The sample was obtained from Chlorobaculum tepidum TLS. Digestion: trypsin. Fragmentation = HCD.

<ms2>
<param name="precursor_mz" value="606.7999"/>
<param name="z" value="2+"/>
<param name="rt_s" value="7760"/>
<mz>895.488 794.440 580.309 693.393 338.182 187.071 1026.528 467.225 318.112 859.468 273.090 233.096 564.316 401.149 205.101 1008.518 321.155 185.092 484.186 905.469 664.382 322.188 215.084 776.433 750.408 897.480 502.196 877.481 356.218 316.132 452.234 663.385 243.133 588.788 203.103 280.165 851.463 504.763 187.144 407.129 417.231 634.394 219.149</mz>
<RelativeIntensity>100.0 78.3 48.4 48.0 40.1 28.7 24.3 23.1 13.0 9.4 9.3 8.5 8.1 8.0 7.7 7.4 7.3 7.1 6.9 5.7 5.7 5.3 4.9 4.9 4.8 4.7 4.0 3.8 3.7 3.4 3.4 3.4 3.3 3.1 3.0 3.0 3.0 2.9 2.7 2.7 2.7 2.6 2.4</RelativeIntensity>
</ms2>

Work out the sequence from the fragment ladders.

With m/z 606.7999 and charge 2+, the precursor has a neutral mass of 1211.585 Da.

y ions: C-terminus first, starting mass water plus a proton (19.018):
y2 338.182: +319.164 = a gap (could be R + Y, in either order)
y3 467.225: +129.043 = E
y4 580.309: +113.084 = L/I
y5 693.393: +113.084 = L/I
y6 794.440: +101.047 = T
y7 895.488: +101.048 = T
y8 1026.528: +131.040 = M
Between the last y ion and the whole peptide (MH+): 186.06 = a gap (could be W, or A + D, or E + G, in either order)

Beginning at a proton (1.007), read the b ions from the N-terminus:
b? 187.071: +186.064 = a gap (could be W, or A + D, or E + G, in either order)
b? 318.112: +131.041 = M

Sequence with mass gaps: <gap 186.064>MTTLLE<gap 319.164>. L = Leu or Ile.

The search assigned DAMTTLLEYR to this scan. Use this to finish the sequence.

- DA: calculated 186.064, observed 186.064
- YR: calculated 319.164, observed 319.164
The peptide's calculated mass is 1211.586 Da.

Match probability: 0.99
Ions assigned:
m/z 895.488: y7+
m/z 794.440: y6+
m/z 580.309: y4+
m/z 693.393: y5+
m/z 338.182: y2+
m/z 187.071: b2+
m/z 1026.528: y8+
m/z 467.225: y3+
m/z 318.112: b3+
m/z 233.096: int. MT
m/z 401.149: b4-H2O+
m/z 205.101: int. MT-CO
m/z 1008.518: y8-H2O+
m/z 321.155: y2-NH3+
m/z 185.092: int. TT-H2O
m/z 215.084: int. MT-H2O
m/z 776.433: y6-H2O+
m/z 502.196: b5-H2O+
m/z 877.481: y7-H2O+
m/z 356.218: int. LLE
m/z 243.133: int. LE
m/z 203.103: int. TT
m/z 504.763: y8-H2O++